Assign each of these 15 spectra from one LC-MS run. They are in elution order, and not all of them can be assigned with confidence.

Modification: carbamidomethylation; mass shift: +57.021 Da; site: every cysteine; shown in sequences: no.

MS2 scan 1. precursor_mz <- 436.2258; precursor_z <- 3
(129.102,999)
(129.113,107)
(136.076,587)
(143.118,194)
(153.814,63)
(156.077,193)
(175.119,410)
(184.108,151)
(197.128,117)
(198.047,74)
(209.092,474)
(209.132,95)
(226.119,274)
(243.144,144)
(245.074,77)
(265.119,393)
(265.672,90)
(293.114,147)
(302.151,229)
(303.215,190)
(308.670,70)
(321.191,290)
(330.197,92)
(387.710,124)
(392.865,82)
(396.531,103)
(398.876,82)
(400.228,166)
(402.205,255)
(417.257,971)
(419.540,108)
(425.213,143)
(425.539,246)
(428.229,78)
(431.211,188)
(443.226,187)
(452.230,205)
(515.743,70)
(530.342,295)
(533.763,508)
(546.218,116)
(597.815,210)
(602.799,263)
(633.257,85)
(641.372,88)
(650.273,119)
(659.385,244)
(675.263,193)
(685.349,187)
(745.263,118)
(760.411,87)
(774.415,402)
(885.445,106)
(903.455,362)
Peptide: unidentified
Part of the spectrum fits: NKYEDEINKR, 3+, precursor 436.89. Ions: y1 175.119, b2 243.144, y2 303.215, y3 417.257, y4 530.342, y5 659.385, y6 774.415, y7 903.455

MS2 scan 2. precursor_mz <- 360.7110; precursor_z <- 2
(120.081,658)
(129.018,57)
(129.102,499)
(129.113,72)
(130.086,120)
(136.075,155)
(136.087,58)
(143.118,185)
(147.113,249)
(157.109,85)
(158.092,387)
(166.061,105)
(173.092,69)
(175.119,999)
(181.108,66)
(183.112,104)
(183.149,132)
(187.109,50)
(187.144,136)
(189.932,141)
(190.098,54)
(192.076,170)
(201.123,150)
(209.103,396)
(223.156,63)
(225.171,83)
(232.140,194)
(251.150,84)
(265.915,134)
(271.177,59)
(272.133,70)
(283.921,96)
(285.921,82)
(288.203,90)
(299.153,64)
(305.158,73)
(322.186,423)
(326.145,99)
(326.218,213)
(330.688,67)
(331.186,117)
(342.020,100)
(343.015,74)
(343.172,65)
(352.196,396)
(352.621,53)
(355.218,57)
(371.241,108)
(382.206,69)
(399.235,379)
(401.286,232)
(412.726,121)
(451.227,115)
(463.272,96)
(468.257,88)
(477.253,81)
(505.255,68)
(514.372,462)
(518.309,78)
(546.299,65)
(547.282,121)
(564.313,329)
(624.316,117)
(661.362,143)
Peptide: no confident match

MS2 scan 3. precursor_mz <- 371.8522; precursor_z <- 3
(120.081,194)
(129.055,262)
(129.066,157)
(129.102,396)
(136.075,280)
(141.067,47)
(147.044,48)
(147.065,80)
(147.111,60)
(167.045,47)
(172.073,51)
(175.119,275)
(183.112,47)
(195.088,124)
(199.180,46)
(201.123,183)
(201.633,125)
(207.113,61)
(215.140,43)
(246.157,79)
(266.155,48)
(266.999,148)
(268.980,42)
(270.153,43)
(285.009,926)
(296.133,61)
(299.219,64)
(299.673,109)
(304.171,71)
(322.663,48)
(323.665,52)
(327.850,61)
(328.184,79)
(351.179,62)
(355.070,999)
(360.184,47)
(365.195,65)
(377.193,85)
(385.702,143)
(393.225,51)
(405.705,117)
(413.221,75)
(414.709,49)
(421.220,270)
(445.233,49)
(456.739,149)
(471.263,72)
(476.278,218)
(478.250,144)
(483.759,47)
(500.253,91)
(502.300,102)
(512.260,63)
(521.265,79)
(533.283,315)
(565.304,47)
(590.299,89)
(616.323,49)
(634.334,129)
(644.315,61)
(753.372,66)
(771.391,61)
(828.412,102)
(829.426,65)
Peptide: NSAAYFRER
Assignment confidence: 0.98
Share of listed intensity explained: 22%
Cleavages seen: 7 of 8
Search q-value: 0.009
Assignments:
F immonium 120.081
Y immonium 136.075
y1 175.119
y4(2+) 304.171
y5-NH3(2+) 377.193
y5(2+) 385.702
b7(2+) 405.705
y6(2+) 421.220
y7(2+) 456.739
y8(2+) 500.253
y4-NH3 590.299
y5-NH3 753.372

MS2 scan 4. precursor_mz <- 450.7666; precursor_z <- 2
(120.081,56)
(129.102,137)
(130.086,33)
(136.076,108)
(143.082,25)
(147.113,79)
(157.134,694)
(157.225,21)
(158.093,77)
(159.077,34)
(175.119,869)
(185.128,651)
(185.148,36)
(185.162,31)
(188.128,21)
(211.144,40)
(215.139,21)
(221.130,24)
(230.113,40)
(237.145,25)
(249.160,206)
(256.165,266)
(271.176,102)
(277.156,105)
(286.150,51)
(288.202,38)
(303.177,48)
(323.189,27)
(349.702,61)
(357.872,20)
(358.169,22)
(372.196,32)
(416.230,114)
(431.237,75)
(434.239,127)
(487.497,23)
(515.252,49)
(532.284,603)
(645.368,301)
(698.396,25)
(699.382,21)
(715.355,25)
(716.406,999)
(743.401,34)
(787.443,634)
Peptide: IAAITQQR
Assignment confidence: 0.98
Share of listed intensity explained: 79%
Cleavages seen: 7 of 7
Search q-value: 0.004
Assignments:
int. AA 143.082
a2 157.134
y1-NH3 158.093
y1 175.119
b2 185.128
int. IT 215.139
int. TQ 230.113
b3 256.165
y2-NH3 286.150
y2 303.177
y5(2+) 323.189
y6-H2O(2+) 349.702
int. TQQ 358.169
y3 431.237
y4-NH3 515.252
y4 532.284
y5 645.368
y6-H2O 698.396
y6-NH3 699.382
y6 716.406
y7 787.443

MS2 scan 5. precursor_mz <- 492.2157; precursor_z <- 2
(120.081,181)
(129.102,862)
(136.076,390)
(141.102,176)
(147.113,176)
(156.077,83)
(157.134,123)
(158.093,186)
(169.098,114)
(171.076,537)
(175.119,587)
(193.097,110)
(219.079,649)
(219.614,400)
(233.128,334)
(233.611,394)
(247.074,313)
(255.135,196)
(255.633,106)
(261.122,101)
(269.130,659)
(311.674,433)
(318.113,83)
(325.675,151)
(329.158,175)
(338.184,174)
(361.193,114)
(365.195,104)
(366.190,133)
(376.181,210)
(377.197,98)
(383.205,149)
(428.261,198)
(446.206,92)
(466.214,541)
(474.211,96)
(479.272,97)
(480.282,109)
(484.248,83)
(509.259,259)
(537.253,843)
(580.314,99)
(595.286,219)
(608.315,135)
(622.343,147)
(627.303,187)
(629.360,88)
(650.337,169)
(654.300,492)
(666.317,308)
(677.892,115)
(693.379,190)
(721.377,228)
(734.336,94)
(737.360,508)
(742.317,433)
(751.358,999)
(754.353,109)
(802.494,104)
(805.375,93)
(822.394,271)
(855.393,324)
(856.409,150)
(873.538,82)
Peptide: DMAAQEYR
Assignment confidence: 0.75
Assignments:
Y immonium 136.076
y1-NH3 158.093
y1 175.119
a2 219.079
b2 247.074
b3 318.113
y2 338.184
y4 595.286
y5 666.317
y6 737.360

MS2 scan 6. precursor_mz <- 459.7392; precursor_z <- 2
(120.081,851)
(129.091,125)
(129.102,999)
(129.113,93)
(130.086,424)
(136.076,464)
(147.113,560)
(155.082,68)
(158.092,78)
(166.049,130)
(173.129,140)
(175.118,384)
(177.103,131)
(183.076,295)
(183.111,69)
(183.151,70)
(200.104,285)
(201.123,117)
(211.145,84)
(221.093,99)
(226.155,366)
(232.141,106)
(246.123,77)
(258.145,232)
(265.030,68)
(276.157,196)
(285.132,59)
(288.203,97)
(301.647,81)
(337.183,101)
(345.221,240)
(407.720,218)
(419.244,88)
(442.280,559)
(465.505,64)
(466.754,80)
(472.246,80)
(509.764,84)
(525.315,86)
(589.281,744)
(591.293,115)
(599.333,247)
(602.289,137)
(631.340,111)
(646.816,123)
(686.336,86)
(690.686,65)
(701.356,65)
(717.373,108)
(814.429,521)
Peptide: no confident match

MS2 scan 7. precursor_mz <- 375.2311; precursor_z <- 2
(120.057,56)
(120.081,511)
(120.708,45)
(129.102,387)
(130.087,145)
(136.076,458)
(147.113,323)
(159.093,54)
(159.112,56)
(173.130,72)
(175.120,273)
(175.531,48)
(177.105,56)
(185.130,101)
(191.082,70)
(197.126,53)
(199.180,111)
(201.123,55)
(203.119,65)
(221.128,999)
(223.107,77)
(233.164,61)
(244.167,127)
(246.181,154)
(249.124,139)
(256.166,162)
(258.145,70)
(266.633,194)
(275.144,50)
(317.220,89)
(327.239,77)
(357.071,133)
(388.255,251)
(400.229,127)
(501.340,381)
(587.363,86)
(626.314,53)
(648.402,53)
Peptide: TFIAAVK
Assignment confidence: 0.98
Share of listed intensity explained: 59%
Cleavages seen: 6 of 6
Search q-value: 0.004
Assignments:
F immonium 120.081
y1-H2O 129.102
y1-NH3 130.087
y1 147.113
int. IA 185.130
a2 221.128
y2 246.181
b2 249.124
int. IAA 256.166
y3 317.220
y4 388.255
y5 501.340
y6 648.402

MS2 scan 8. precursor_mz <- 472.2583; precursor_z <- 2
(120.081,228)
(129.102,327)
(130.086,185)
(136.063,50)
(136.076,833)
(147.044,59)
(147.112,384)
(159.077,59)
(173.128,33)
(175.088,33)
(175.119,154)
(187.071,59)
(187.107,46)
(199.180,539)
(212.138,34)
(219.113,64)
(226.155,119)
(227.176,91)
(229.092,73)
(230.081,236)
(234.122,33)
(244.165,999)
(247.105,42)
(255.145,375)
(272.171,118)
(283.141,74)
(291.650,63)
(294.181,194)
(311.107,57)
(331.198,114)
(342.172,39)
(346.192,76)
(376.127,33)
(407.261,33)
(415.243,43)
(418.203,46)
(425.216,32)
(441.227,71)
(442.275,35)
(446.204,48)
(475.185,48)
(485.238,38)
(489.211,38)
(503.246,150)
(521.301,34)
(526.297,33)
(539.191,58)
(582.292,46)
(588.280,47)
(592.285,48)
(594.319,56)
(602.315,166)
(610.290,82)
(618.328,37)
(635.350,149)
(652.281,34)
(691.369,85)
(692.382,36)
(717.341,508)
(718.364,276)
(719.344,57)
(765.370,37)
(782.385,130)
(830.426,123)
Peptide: LLDVGDSPK
Assignment confidence: 0.99
Share of listed intensity explained: 44%
Cleavages seen: 7 of 8
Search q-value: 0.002
Assignments:
y1-H2O 129.102
y1-NH3 130.086
y1 147.112
a2 199.180
y2-H2O 226.155
b2 227.176
y2 244.165
y3 331.198
y5-H2O 485.238
y5 503.246
y6 602.315
y7 717.341
y8 830.426
Probably mixed in: YM[+15.9949]NNIFK, 2+, precursor 473.23. Ions: y2 294.181, b2 311.107, b4 539.191, y5 635.350, b5 652.281, y6 782.385

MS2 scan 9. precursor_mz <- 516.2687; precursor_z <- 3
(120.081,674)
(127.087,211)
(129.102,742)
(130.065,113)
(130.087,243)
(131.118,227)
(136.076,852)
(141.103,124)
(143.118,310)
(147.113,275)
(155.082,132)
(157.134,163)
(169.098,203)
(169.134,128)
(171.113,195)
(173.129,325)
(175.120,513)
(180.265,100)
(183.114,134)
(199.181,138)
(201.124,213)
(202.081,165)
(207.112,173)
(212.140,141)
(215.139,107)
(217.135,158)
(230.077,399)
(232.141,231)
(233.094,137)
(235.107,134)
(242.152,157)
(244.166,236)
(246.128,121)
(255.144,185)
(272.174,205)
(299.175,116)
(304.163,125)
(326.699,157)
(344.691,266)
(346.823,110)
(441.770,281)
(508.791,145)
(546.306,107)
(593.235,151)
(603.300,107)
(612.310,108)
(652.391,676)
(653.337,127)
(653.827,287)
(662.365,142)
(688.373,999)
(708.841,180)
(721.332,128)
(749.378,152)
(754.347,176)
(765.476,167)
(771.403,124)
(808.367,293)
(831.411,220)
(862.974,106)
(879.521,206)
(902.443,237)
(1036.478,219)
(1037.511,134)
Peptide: LQGLVDLSKCEER
Assignment confidence: 0.90
Share of listed intensity explained: 14%
Cleavages seen: 8 of 12
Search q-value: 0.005
Assignments:
y1 175.120
b2 242.152
b3 299.175
y2 304.163
y4 593.235
y11(2+) 653.337
y12-NH3(2+) 708.841
y5 721.332
y6 808.367
y8 1036.478

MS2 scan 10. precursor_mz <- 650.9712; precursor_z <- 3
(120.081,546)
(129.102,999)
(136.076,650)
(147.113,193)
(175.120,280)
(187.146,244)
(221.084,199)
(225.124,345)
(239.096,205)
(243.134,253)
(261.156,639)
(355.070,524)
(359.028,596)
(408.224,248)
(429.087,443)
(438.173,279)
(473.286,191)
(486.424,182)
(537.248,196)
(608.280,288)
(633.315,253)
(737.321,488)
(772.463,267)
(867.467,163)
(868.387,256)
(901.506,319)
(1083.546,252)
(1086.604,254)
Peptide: HNDAVAEMSEQIDHLNK
Assignment confidence: 0.99
Share of listed intensity explained: 36%
Cleavages seen: 8 of 16
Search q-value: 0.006
Assignments:
y1-H2O 129.102
y1 147.113
y2 261.156
b4 438.173
b5 537.248
b6 608.280
b7 737.321
y7 867.467
y9 1083.546

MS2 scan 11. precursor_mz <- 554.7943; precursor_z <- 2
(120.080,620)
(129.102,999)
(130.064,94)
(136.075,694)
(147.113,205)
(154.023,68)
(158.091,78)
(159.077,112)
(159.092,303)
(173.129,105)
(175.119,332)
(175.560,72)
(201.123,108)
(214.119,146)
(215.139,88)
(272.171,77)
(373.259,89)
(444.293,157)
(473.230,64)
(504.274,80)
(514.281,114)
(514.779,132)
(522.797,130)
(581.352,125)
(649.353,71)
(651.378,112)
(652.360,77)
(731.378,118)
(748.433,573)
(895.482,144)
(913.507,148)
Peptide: not identified

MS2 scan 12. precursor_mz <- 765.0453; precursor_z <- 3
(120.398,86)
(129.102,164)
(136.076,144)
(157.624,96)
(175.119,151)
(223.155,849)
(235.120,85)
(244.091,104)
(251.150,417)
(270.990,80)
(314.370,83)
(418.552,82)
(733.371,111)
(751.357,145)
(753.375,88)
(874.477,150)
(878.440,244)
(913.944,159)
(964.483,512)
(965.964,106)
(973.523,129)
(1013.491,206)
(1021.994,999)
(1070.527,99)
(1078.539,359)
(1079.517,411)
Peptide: HIDTAYSYLNEEAVGEGIRR
Assignment confidence: 0.90
Share of listed intensity explained: 67%
Cleavages seen: 6 of 19
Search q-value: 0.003
Assignments:
Y immonium 136.076
y1 175.119
a2 223.155
b2 251.150
y15(2+) 878.440
y16(2+) 913.944
y17(2+) 964.483
y18-NH3(2+) 1013.491
y18(2+) 1021.994
y19(2+) 1078.539

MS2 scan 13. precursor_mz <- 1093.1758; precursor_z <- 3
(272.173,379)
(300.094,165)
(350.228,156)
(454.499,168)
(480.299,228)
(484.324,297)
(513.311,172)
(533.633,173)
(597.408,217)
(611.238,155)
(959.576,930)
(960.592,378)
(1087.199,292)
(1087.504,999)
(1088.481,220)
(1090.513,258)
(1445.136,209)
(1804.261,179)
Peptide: unassigned

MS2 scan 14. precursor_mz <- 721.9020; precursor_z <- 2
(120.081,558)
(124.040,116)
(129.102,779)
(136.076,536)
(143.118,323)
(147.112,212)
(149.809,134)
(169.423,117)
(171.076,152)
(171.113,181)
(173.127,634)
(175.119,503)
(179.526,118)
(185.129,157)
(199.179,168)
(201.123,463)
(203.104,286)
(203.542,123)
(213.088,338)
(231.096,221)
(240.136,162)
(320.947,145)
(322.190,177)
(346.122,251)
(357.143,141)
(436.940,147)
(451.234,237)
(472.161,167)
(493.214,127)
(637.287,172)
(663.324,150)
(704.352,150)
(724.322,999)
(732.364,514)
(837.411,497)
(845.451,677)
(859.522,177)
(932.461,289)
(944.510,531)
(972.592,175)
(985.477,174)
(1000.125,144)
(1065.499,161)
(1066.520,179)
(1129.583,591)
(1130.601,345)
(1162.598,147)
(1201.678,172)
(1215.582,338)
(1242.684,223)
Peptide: SIIGQVLSQEAAAR
Assignment confidence: 0.90
Share of listed intensity explained: 29%
Cleavages seen: 6 of 13
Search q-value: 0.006
Assignments:
a2 173.127
y1 175.119
b2 201.123
y7 732.364
y8 845.451
y9 944.510
y11 1129.583
y12 1242.684

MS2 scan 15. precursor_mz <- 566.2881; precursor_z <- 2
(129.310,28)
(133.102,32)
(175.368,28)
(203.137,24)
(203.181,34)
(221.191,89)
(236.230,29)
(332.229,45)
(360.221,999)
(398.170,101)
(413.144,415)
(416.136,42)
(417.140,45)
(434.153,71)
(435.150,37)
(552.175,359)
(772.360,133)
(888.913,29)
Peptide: no confident match

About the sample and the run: Digested with trypsin. Source instrument: Q Exactive HF.